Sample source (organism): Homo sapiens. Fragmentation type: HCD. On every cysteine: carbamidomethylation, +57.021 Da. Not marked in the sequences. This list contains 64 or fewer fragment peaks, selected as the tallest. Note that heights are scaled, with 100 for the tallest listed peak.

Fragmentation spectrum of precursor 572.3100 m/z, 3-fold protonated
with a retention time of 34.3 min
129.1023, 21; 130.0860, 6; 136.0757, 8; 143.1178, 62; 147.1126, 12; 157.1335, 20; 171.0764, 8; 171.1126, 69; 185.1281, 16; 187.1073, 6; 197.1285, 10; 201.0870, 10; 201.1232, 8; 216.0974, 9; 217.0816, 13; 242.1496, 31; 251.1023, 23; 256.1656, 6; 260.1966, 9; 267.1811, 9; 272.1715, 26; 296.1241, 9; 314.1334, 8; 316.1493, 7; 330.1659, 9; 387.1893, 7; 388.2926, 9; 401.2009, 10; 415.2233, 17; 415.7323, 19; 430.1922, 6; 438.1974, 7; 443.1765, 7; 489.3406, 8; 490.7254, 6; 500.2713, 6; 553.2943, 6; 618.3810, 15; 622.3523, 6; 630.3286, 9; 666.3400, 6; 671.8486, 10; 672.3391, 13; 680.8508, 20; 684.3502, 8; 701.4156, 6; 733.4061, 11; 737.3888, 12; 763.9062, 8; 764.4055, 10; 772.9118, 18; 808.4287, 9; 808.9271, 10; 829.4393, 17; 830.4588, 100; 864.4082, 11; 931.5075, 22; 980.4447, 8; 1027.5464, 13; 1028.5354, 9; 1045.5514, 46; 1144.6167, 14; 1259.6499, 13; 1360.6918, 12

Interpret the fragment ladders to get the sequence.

A precursor at m/z 572.3100 with charge 3+ means a neutral mass of 1713.908 Da.

y ladder as read from the C-terminus, with water plus a proton (19.018) as the base:
y1 147.1126: +128.0948 = K
y2 260.1966: +113.0840 = L/I
y3 388.2926: +128.0960 = K
y4 489.3406: +101.0480 = T
y5 618.3810: +129.0404 = E
y6 733.4061: +115.0251 = D
y7 830.4588: +97.0527 = P
y8 931.5075: +101.0487 = T
y9 1045.5514: +114.0439 = N
y10 1144.6167: +99.0653 = V
y11 1259.6499: +115.0332 = D
y12 1360.6918: +101.0419 = T
MH+ - last y ion: 354.22 = an open gap

b ions read from the N-terminal end; the starting point is a proton (1.007):
b2 171.1126: +170.1053 = a mass that would fit A + V, or G + L/I
b3 242.1496: +71.0370 = A

Between the cleavages of b 242.1496 and y 1360.6918, by the precursor mass: 113.08 = L/I

From these steps alone: <170.1053>ALTDVNTPDETKLK. L stands for leucine or isoleucine, which have the same mass.

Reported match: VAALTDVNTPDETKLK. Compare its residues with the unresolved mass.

- VA: calculated 170.106, observed 170.1053
The whole peptide comes to 1713.915 Da, against 1713.908 measured.

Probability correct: 99%
Ions assigned:
| m/z | ion |
|---|---|
| 830.4588 | y7 |
| 171.1126 | b2 |
| 143.1178 | a2 |
| 1045.5514 | y9 |
| 242.1496 | b3 |
| 931.5075 | y8 |
| 129.1023 | y1-H2O |
| 680.8508 | y12++ |
| 157.1335 | internal AL-CO |
| 415.7323 | y7++ |
| 772.9118 | y14++ |
| 185.1281 | internal AL |
| 618.3810 | y5 |
| 1144.6167 | y10 |
| 217.0816 | internal TD |
| 1259.6499 | y11 |
| 672.3391 | y12-NH3++ |
| 1027.5464 | y9-H2O |
| 147.1126 | y1 |
| 737.3888 | y13++ |
| 1360.6918 | y12 |
| 733.4061 | y6 |
| 401.2009 | internal ALTD |
| 808.9271 | y15++ 13C |
| 671.8486 | y12-H2O++ |
| 764.4055 | y14-H2O++ 13C |
| 630.3286 | y11++ |
| 296.1241 | internal TPD-H2O |
| 808.4287 | y15++ |
| 260.1966 | y2 |
| 330.1659 | internal LTD |
| 216.0974 | internal NT |
| 388.2926 | y3 |
| 489.3406 | y4 |
| 314.1334 | internal TPD |
| 763.9062 | y14-H2O++ |
| 316.1493 | internal TDV |
| 443.1765 | internal TPDE |
| 553.2943 | b6-H2O |
| 430.1922 | internal TDVN |
| 256.1656 | internal AAL |
| 130.0860 | y1-NH3 |